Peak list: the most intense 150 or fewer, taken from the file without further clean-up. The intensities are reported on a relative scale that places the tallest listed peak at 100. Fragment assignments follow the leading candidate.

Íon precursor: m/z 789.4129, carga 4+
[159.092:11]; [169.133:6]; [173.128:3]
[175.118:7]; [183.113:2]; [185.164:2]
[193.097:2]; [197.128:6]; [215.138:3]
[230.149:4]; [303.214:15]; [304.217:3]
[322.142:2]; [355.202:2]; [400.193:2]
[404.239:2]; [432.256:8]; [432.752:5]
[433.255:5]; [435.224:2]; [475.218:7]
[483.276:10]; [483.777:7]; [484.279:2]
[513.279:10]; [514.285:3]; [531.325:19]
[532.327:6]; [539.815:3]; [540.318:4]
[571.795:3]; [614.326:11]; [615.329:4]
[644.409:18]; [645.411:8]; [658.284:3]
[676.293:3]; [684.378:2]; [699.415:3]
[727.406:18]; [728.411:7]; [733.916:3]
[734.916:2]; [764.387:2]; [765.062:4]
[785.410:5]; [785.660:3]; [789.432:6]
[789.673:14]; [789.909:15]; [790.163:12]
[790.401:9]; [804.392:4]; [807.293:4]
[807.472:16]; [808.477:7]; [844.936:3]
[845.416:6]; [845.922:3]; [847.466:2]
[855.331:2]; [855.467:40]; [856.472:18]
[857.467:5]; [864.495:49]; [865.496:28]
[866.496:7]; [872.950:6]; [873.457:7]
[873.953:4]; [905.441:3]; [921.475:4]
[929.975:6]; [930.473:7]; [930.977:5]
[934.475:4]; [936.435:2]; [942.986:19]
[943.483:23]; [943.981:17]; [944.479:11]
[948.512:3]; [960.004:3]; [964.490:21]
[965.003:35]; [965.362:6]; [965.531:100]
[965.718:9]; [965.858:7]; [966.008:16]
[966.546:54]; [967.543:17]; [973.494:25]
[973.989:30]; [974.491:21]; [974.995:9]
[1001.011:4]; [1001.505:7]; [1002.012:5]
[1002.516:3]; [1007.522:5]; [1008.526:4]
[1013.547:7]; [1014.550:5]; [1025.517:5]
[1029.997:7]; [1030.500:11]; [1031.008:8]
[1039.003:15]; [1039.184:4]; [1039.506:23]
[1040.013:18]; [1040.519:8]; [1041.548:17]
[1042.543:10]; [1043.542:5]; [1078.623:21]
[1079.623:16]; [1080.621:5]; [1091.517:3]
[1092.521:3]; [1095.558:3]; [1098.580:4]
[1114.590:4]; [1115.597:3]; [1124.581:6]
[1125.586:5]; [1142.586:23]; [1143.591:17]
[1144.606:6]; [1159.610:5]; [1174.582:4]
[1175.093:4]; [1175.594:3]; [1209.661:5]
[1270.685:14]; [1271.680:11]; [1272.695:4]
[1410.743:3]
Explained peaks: y1 +R at 175.118, y2 +K at 303.214, y3 +E at 432.256, y4 +V at 531.325, y5 +I at 644.409, y6 +Y at 807.472, y6 2+ at 404.239, y7 +G at 864.495, y7 2+ at 432.752, y8 +T at 965.531, y8 2+ at 483.276, y9 +I at 1078.623, y9 2+ at 539.815, y10 +M at 1209.661, y13 +GGS at 1410.743, y17 2+ at 942.986, b3 +RNE at 400.193, b4 +I at 513.279, b5 +T at 614.326, b6 +L at 727.406, b7 +Q at 855.467, b8 +W at 1041.548, b9 +T at 1142.586, b9 2+ at 571.795, b10 +K at 1270.685, b11 2+ +P at 684.378, b12 2+ +V at 733.916, b14 2+ +YD at 872.950, b16 2+ +GG at 929.975, b17 2+ +S at 973.494, b18 2+ +M at 1039.003, b19 2+ +I at 1095.558, b20 3+ +T at 764.387, b21 2+ +G at 1174.582, y7-NH3 at 847.466, y8-NH3 at 948.512, y17-NH3 2+ at 934.475, b6-H2O 2+ at 355.202, b9-H2O at 1124.581, b16-NH3 2+ at 921.475, b17-H2O 2+ at 964.490, b18-H2O 2+ at 1029.997, b18-NH3 2+ at 1030.500, a6 at 699.415, a8 at 1013.547, PV-CO internal at 169.133, PV internal at 197.128, IT internal at 215.138, TK internal at 230.149, TGY internal at 322.142, ITGY internal at 435.224, PVYD internal at 475.218, immonium W at 159.092, y2 iso1 at 304.217, y7 2+ iso1 at 433.255, y8 2+ iso1 at 483.777, y8 2+ iso2 at 484.279, b4 iso1 at 514.285, y4 iso1 at 532.327, b5 iso1 at 615.329, y5 iso1 at 645.411, b6 iso1 at 728.411, y6 iso1 at 808.477, b7 iso1 at 856.472, b7 iso2 at 857.467, y7 iso1 at 865.496, y7 iso2 at 866.496, b14 2+ iso1 at 873.457, b14 2+ iso2 at 873.953, b16 2+ iso1 at 930.473, b16 2+ iso2 at 930.977, y17 2+ iso1 at 943.483, y17 2+ iso2 at 943.981, y17 2+ iso3 at 944.479, b17 2+ iso1 at 973.989, b17 2+ iso2 at 974.491, b17 2+ iso3 at 974.995, a8 iso1 at 1014.550, b18-NH3 2+ iso1 at 1031.008, b18 2+ iso1 at 1039.506, b18 2+ iso2 at 1040.013, b18 2+ iso3 at 1040.519, b8 iso1 at 1042.543, b8 iso2 at 1043.542, y9 iso1 at 1079.623, y9 iso2 at 1080.621, b9-H2O iso1 at 1125.586, b9 iso1 at 1143.591, b21 2+ iso1 at 1175.093, b21 2+ iso2 at 1175.594, b10 iso1 at 1271.680, b10 iso2 at 1272.695
Potential peptides:
  RNEITLQWTKPVYDGGSMITGYIVEKR - confident, 99%
PTMs: none | Molecular formula: C141H224N38O42S | Theoretical neutral mass: 3153.6281 Da | Precursor mass error: -1.8 ppm | Intensity explained: 75% | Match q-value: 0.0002 | Protein: Titin (Ttn, A2ASS6) | Residues whose order the peaks leave open: R1-E3, Y13-D14

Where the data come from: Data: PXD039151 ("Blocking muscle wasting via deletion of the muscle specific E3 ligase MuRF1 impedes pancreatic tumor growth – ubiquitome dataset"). Sampled organism(s): Mus musculus. The study asks whether the muscle-specific E3 ubiquitin ligase MuRF1 is required for muscle wasting caused by pancreatic cancer. Wild-type and MuRF1 knockout mice received orthotopic KPC pancreatic tumor cells or saline (sham), and tibialis anterior muscles were collected over tumor progression. This dataset covers the ubiquitinome, measured on pooled muscle samples per group. The digestion used trypsin. The spectra come from Orbitrap Fusion Lumos, and fragmentation was by HCD.